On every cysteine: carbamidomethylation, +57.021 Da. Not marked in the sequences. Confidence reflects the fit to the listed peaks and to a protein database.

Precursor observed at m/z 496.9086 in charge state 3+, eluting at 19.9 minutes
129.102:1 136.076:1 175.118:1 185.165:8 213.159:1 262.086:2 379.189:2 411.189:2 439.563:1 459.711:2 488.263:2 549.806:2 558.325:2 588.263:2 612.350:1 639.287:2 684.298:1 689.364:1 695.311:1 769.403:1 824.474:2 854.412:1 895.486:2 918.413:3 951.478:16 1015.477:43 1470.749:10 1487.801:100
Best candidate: VITCPPHM(ox)AYGAR
Reliability: firm, 99%
Formula: C64H101N19O18S2; Calculated mass: 1487.7013 Da; Matched intensity: 38%; Bonds covered: 7 of 12; Species: Drosophila melanogaster; Precursor neutral mass: 1487.704 Da; Order not shown by the fragments: H7-A12
Explained peaks: imm(Y) 136.076; y1 175.118; a2 185.165; b2 213.159; y7-CH4SO++ 379.189; y7++ 411.189; y8++ 459.711; y10++ 588.263; y12++ 695.311; y8 918.413; y9-CH4SO 951.478; y9 1015.477

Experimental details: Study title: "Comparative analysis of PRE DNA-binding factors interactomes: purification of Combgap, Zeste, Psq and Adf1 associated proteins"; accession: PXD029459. The sample was prepared from Drosophila melanogaster. Affinity purification coupled to mass spectrometry was used to identify proteins associated with four Polycomb Response Element DNA-binding factors (Combgap, Psq, Zeste and Adf1) in Drosophila. Nuclear extracts from S2 cells were immunoprecipitated with polyclonal antibodies against each factor or with non-immune rabbit IgG as a control, each in triplicate. The sample: strain: S2 cells; material: nuclear extract; extract: immunoprecipitation eluate. Digestion: trypsin. Instrument: Orbitrap Fusion Lumos.